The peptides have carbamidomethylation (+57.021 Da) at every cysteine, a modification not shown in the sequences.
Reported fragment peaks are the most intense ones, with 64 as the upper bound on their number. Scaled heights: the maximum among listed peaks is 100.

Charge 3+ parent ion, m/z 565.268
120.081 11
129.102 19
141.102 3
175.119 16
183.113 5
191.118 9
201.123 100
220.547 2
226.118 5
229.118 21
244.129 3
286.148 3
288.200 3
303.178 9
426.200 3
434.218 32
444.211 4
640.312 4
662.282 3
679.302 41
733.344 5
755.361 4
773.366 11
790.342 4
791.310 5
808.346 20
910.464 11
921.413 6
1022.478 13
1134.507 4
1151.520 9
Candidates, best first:
* DLADKETLENMMQR 99%
PTMs: none | Chemical formula: C68H116N20O26S2 | Matched intensity: 79% | Cleavages seen: 10 of 13 | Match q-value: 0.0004 | From protein: Citron Rho-interacting kinase (CIT, O14578) | Position in protein: 735-748 | Organism: Homo sapiens | Neutral mass: 1692.782 Da | Stretches of unproven order: D1-L2, A3-D4, N10-M11
Ion assignments: 175.12 (y1), 201.12 (a2), 229.12 (b2), 244.13 (int DK), 286.15 (y2-NH3), 303.18 (y2), 434.22 (y3), 444.21 (int ADKE), 640.31 (y10++), 662.28 (y5-NH3), 679.30 (y5), 733.34 (y12++), 755.36 (b7-H2O), 773.37 (b7), 790.34 (y6-H2O), 791.31 (y6-NH3), 808.35 (y6), 1022.48 (y8), 1151.52 (y9)

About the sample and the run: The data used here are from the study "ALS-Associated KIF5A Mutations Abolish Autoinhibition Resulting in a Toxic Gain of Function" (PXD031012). Biological source: Homo sapiens. The study asks how ALS-linked KIF5A mutations causing exon 27 skipping alter the motor protein's function and interactions. V5-tagged wild-type KIF5A or the ALS mutant lacking exon 27 was expressed in a neuroblastoma cell line, immunoprecipitated, and its interacting proteins were identified by LC-MS/MS. Sample details: strain: SK-N-AS; material: cell lysate; treatment: anti-V5 immunoprecipitation; time: 24 h after transfection; extract: V5 immunoprecipitate eluate; method: nanoLC C18, positive mode, DDA, Q Exactive. Peptides were generated by digestion with trypsin.